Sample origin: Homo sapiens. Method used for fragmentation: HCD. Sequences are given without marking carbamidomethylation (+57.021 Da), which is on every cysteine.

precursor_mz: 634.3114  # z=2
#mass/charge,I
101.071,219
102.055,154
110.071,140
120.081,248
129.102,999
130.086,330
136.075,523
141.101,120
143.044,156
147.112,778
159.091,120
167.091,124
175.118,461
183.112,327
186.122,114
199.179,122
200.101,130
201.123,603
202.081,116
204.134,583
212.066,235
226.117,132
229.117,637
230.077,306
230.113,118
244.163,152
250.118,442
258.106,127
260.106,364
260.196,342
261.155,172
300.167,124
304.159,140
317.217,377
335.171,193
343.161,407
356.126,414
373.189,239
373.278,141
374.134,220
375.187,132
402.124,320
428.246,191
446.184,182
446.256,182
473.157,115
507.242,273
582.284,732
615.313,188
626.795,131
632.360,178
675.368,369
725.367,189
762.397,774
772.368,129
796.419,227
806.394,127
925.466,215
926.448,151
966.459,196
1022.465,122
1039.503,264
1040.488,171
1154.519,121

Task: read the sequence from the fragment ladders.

The precursor appears at m/z 634.3114 with charge 2+; its neutral mass is 1266.608 Da.

y ions, from the C-terminus, starting at water plus a proton (19.018):
y1 147.112: +128.094 = K
y2 204.134: +57.022 = G
y3 317.217: +113.083 = L/I
y4 446.256: +129.039 = E
y6 675.368: +229.112 = tentatively Q + T, order unknown
y7 762.397: +87.029 = S
y8 925.466: +163.069 = Y
y9 1039.503: +114.037 = N
y10 1154.519: +115.016 = D
Between the last y ion and the whole peptide (MH+): 113.10 = L/I

b series, read from the N-terminus, beginning at a proton (1.007):
b2 229.117: +228.110 = tentatively D + L/I, or E + V, or M + P, order unknown
b3 343.161: +114.044 = N

The steps fix LDNYS<229.112>ELGK, where a mass stands for residues that they leave open. I and L are not distinguished.

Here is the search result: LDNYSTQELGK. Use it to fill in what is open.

TQ accounts for the 229.112 gap (calc. 229.106).
Calculated mass 1266.609 Da; observed 1266.608 Da.

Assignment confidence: 99%
Annotation: 101.071 [imm. Q], 102.055 [imm. E], 129.102 [y1-H2O], 130.086 [y1-NH3], 136.075 [imm. Y], 147.112 [y1], 186.122 [y2-H2O], 201.123 [a2], 204.134 [y2], 229.117 [b2], 317.217 [y3], 343.161 [b3], 373.189 [y7-NH3(2+)], 428.246 [y4-H2O], 446.184 [int STQE], 446.256 [y4], 675.368 [y6], 762.397 [y7], 925.466 [y8], 1039.503 [y9], 1154.519 [y10]